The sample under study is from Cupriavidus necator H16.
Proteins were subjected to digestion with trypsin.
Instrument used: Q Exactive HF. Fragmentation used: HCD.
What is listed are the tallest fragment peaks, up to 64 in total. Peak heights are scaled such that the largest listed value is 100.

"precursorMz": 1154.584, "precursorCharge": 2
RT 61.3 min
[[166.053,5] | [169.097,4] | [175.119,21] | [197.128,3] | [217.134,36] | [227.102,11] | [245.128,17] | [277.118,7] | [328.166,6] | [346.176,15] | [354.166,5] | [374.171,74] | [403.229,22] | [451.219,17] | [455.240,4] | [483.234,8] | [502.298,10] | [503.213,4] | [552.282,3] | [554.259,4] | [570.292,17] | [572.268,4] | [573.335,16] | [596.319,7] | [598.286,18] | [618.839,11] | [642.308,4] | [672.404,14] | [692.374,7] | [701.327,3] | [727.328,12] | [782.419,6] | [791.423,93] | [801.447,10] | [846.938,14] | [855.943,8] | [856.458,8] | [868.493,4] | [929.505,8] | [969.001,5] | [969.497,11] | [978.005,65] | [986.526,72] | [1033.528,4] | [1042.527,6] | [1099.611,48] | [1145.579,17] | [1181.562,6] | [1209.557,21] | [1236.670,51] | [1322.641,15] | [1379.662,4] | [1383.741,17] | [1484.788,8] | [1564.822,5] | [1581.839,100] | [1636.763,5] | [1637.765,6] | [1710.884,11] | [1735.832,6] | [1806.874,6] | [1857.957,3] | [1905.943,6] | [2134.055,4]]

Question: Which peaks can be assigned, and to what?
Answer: y1 +R = 175.12, y3 +VE = 403.23, y4 +V = 502.30, y5 +A = 573.34, y6 +V = 672.40, y7 +E = 801.45, y8 +Q = 929.51, y9 +G = 986.53, y10 +L = 1099.61, y11 +H = 1236.67, y11²⁺ = 618.84, y12 +F = 1383.74, y12²⁺ = 692.37, y13 +T = 1484.79, y14 +P = 1581.84, y14²⁺ = 791.42, y15 +E = 1710.88, y15²⁺ = 855.94, y16 +F = 1857.96, y17²⁺ +P = 978.01, y18²⁺ +E = 1042.53, b3 +(-17.03)-QIE = 354.17, b4 +P = 451.22, b5 +F = 598.29, b6 +E = 727.33, b10 = 1209.56, b11 +L = 1322.64, b12 +G = 1379.66, b14 +QE = 1636.76, b15 +V = 1735.83, b16 +A = 1806.87, b17 +V = 1905.94, b19 +VE = 2134.06, y9-NH3 = 969.50, y14-NH3 = 1564.82, y14-H2O²⁺ = 782.42, y15-H2O²⁺ = 846.94, y17-H2O²⁺ = 969.00, y18-H2O²⁺ = 1033.53, a2 = 197.13, a5 = 570.29, a10 = 1181.56, parent-H2O²⁺ = 1145.58, int. PF-CO = 217.13, int. EP = 227.10, int. PF = 245.13, int. FE = 277.12, int. PTF-H2O = 328.17, int. PTF = 346.18, int. EPF = 374.17, int. FHLG = 455.24, int. PTFH = 483.23, int. EPFE = 503.21, int. PFEPT = 572.27, int. PTFHL = 596.32, b14 M+1 = 1637.77

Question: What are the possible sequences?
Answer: (-17.03)-QIEPFEPTFHLGQEVAVVER (confidence 99%)

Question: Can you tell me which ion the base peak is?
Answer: Ion: y14. m/z: 1581.839. Corresponds to the last 14 residues (PTFHLGQEVAVVER), charge 1+.

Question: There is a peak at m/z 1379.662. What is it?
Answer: Assignment for m/z 1379.662: b12, i.e. the first 12 residues (QIEPFEPTFHLG), charge 1+.

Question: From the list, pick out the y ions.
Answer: y1, y3, y4, y5, y6, y7, y8, y9, y10, y11, y12, y13, y14, y15, y16, y17 and y18.